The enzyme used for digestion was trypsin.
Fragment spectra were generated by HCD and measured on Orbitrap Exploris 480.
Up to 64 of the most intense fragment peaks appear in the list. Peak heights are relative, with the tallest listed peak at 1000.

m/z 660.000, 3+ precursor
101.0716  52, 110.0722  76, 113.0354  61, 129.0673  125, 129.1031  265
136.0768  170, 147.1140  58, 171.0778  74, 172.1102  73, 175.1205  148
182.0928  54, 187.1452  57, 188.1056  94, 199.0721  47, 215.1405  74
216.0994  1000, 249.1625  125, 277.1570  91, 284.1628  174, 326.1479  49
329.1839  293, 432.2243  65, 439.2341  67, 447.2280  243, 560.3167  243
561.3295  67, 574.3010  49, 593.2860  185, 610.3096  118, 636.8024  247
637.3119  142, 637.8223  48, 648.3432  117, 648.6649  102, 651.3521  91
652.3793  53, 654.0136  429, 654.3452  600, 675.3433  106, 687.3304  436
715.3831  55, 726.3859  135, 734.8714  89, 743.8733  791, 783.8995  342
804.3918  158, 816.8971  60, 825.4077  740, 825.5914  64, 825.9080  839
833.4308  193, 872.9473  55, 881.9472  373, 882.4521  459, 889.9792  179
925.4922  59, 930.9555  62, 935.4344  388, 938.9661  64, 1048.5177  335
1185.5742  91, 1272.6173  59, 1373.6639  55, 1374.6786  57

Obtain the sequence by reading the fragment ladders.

The precursor appears at m/z 660.000 with charge 3+; its neutral mass is 1976.978 Da.

y ladder from the C-terminus, baseline water + proton = 19.018:
y1 175.1205: +156.1027 = R
y3 432.2243: +257.1038 = tentatively A + W, or E + Q, order unknown
y4 560.3167: +128.0924 = K
y5 675.3433: +115.0266 = D
y6 804.3918: +129.0485 = E
y7 935.4344: +131.0426 = M
y8 1048.5177: +113.0833 = L/I
y9 1185.5742: +137.0565 = H
y10 1272.6173: +87.0431 = S
y11 1373.6639: +101.0466 = T
Beyond the last y ion, up to the whole peptide (MH+): 604.32 = an unassigned stretch

b series from the N-terminal end, starting value H+ (1.007):
b2 216.0994: +215.0921 = tentatively N + T, or Q + S, order unknown
b3 329.1839: +113.0845 = L/I

Given the precursor mass, the b ion at 329.1839 and the y ion at 1373.6639 break bonds that are 276.14 apart: tentatively L/I + Y, order unknown

Putting the steps together: <215.0921>L<276.14>TSHLMEDK<257.1038>R. This is not a full sequence. L = Leu or Ile.

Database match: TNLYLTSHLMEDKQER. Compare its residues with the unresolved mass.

TN accounts for the 215.0921 gap (calc. 215.091).
YL accounts for the 276.14 gap (calc. 276.147).
QE accounts for the 257.1038 gap (calc. 257.101).
The whole peptide comes to 1976.963 Da, against 1976.978 measured.

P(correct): 99%
Fragment ions: {"175.1205": "y1", "432.2243": "y3", "560.3167": "y4", "675.3433": "y5", "804.3918": "y6", "935.4344": "y7", "1048.5177": "y8", "1185.5742": "y9", "593.2860": "y9++", "1272.6173": "y10", "636.8024": "y10++", "1373.6639": "y11", "687.3304": "y11++", "743.8733": "y12++", "825.4077": "y13++", "881.9472": "y14++", "938.9661": "y15++", "216.0994": "b2", "329.1839": "b3", "734.8714": "y12-H2O++", "816.8971": "y13-NH3++", "872.9473": "y14-H2O++", "199.0721": "b2-NH3", "188.1056": "a2", "187.1452": "int. LT-CO", "215.1405": "int. LT", "249.1625": "int. LY-CO", "277.1570": "int. LY", "326.1479": "int. TSH", "439.2341": "int. LTSH", "101.0716": "Q immonium", "110.0722": "H immonium", "136.0768": "Y immonium", "825.9080": "y13++ 13C", "882.4521": "y14++ 13C", "1374.6786": "y11 13C"}